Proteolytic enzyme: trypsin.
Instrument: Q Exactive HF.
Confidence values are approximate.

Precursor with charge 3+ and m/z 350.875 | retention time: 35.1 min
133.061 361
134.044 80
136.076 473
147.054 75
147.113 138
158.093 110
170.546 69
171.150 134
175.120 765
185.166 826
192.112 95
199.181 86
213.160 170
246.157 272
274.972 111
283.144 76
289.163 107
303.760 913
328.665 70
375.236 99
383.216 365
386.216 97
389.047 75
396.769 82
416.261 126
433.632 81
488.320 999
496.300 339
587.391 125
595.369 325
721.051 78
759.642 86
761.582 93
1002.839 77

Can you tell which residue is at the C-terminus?
Arginine, i.e. R.

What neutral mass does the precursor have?
A neutral mass of 1049.603 Da follows from (m/z − 1.00728) × 3.

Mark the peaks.
175.120,y1
246.157,y2
383.216,y3
192.112,y3^2
496.300,y4
595.369,y5
158.093,y1-17

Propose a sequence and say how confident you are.
DQLVVLHAR (confidence 99%)